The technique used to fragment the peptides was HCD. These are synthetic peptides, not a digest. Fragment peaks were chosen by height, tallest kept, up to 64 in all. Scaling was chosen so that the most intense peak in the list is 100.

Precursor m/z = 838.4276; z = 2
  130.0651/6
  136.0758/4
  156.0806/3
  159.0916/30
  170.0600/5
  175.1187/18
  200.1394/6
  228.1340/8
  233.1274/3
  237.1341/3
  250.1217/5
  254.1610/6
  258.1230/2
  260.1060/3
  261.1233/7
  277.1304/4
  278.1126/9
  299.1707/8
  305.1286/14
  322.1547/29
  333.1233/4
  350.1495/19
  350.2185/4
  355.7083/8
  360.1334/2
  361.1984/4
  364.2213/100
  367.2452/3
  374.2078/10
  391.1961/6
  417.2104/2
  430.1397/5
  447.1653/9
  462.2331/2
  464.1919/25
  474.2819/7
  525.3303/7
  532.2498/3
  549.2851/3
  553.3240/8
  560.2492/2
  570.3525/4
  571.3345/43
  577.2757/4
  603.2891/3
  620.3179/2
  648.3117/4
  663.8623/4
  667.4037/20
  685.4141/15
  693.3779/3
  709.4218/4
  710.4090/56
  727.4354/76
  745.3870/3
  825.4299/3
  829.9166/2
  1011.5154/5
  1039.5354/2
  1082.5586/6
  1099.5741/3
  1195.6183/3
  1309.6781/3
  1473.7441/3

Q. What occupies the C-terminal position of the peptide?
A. It is arginine (R).

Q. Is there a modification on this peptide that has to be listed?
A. No, none.

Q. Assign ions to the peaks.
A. [(175.12, "y1"), (361.20, "y2"), (474.28, "y3"), (727.44, "y5"), (1099.57, "y8"), (663.86, "y10++"), (745.39, "y11++"), (350.15, "b2"), (464.19, "b3"), (577.28, "b4"), (648.31, "b5"), (710.41, "y5-NH3"), (825.43, "y6-NH3"), (1011.52, "y7-NH3"), (1082.56, "y8-NH3"), (1309.68, "y10-NH3"), (447.17, "b3-NH3"), (560.25, "b4-NH3"), (322.15, "a2"), (549.29, "a4"), (620.32, "a5"), (829.92, "p-NH3++"), (200.14, "int(NL-CO)"), (228.13, "int(NL)"), (254.16, "int(PR)"), (258.12, "int(AW)"), (278.11, "int(YN)"), (299.17, "int(NLA)"), (367.25, "int(PRL)"), (391.20, "int(YNL)"), (462.23, "int(YNLA)"), (553.32, "int(PRLW)"), (136.08, "Y immonium"), (159.09, "W immonium")]

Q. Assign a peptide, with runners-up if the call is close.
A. WYNLAWDPRLWR
Probability correct: 0.98
Next best: none